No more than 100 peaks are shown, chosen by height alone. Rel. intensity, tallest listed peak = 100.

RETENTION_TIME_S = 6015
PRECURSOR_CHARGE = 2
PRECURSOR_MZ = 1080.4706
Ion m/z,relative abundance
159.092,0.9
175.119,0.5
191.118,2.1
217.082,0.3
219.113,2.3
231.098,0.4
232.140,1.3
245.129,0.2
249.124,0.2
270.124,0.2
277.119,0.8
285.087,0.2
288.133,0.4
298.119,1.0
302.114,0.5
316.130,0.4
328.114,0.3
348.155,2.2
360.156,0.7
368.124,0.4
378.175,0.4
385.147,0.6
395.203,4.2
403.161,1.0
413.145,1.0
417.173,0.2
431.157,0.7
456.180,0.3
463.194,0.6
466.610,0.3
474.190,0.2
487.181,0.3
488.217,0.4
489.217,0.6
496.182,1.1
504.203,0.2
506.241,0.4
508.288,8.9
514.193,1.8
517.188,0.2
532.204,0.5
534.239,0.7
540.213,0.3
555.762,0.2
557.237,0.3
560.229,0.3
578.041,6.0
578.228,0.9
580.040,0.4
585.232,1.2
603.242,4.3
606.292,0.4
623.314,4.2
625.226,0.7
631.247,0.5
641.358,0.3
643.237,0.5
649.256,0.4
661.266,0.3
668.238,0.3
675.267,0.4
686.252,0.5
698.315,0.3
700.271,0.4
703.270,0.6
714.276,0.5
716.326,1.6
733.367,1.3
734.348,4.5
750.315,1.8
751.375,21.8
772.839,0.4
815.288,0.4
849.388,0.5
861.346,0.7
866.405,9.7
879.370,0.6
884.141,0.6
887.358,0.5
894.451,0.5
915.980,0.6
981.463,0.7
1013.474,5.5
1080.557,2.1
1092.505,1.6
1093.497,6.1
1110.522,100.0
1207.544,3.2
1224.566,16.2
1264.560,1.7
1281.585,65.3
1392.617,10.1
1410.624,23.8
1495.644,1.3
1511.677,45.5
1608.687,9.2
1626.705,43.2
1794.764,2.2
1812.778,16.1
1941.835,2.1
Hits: {"AFEWDTEGNPFDQDIYGR": "99%"}
Calculated mass: 2158.9232 Da
Precursor error: +1.6 ppm
Share of listed intensity explained: 94%
Bonds covered: 16 of 17
Source protein: Serpin H1 (Serpinh1, P19324)
Taxon: Mus musculus
Neutral mass: 2158.927 Da
Termini: one end was not made by the enzyme
Fragment ions:
- y1, 175.119
- y2, 232.140
- y3, 395.203
- y4, 508.288
- y5, 623.314
- y6, 751.375
- y7, 866.405
- y8, 1013.474
- y9, 1110.522
- y9++, 555.762
- y10, 1224.566
- y11, 1281.585
- y12, 1410.624
- y13, 1511.677
- y14, 1626.705
- y15, 1812.778
- y16, 1941.835
- b2, 219.113
- b3, 348.155
- b4, 534.239
- b5, 649.256
- b6, 750.315
- y3-NH3, 378.175
- y5-NH3, 606.292
- y6-H2O, 733.367
- y6-NH3, 734.348
- y9-H2O, 1092.505
- y9-NH3, 1093.497
- y10-NH3, 1207.544
- y11-NH3, 1264.560
- y12-H2O, 1392.617
- y14-H2O, 1608.687
- y15-H2O, 1794.764
- b5-H2O, 631.247
- b7-H2O, 861.346
- a2, 191.118
- a4, 506.241
- int. DT, 217.082
- int. TE, 231.098
- int. PF, 245.129
- int. FE-CO, 249.124
- int. FE, 277.119
- int. EW-CO, 288.133
- int. EW-H2O, 298.119
- int. WD, 302.114
- int. EW, 316.130
- int. PFD, 360.156
- int. WDT, 403.161
- int. EWD-H2O, 413.145
- int. EWD, 431.157
- int. PFDQ, 488.217
- int. EWDT, 532.204
- int. FEWD, 578.228
- int. PFDQD, 603.242
- int. PFDQDI, 716.326
- immonium W, 159.092

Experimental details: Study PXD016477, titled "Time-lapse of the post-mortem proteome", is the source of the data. The sample was prepared from Mus musculus. Conditions of this sample: strain: CBB6F1; material: mandible (dentary); genotype: wild type; treatment: post-mortem at 21 °C; time: 24 h post-mortem. Digestion was done with trypsin. The instrument in this experiment was Q Exactive.